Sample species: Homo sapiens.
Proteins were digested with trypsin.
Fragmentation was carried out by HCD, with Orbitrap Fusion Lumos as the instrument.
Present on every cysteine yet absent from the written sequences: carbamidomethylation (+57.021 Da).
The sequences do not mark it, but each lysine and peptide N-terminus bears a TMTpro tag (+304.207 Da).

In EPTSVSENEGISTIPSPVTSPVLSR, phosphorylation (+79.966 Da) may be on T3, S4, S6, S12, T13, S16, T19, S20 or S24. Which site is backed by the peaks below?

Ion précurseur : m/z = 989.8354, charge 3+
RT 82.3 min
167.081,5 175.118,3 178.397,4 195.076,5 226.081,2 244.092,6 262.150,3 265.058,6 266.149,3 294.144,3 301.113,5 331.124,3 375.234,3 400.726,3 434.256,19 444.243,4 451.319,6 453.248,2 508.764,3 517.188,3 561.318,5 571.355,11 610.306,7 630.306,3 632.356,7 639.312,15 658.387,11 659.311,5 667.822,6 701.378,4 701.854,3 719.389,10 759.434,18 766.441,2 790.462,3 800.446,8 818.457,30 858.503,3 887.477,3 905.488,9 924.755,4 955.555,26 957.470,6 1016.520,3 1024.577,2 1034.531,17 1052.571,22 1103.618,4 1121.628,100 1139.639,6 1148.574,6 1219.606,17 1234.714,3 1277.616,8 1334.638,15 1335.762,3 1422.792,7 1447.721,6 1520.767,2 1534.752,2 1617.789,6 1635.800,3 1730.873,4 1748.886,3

It sits on S16: EPTSVSENEGISTIPS[+79.9663]PVTSPVLSR. y11++ at 610.306, y11 at 1219.606 and b13 at 1635.800: consistent with S16, not with T13. y7 at 759.434, y8 at 858.503 and y9 at 955.555: consistent with S16, not with T19. Judged by y11++ at 610.306, y11 at 1219.606 and b13 at 1635.800, the fit is to S16 and not to S12.

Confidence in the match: confident, 99%
Explained peaks: 1121.628 y11-H3PO4, 818.457 b5, 955.555 y9, 434.256 b1, 759.434 y7, 1034.531 b7, 1219.606 y11, 1334.638 b10, 571.355 y5, 658.387 y6, 719.389 b4, 905.488 b6, 800.446 b5-H2O, 1277.616 b9, 610.306 y11++, 632.356 b3, 1422.792 y14-H3PO4, 1617.789 b13-H2O, 1148.574 b8, 244.092 internal-EN, 1447.721 b11, 265.058 internal-PS[+79.9663], 301.113 internal-NEG, 561.318 y11-H3PO4++, 701.378 b4-H2O, 1730.873 b14-H2O, 175.118 y1, 1016.520 b7-H2O, 262.150 y2, 858.503 y8, 331.124 internal-SEN, 1635.800 b13, 375.234 y3, 887.477 b6-H2O, 790.462 a5, 1335.762 y13-H3PO4, 1234.714 y12-H3PO4, 1748.886 b14, 1520.767 y14, 1534.752 b12, 226.081 internal-EN-H2O, 1024.577 y10-H3PO4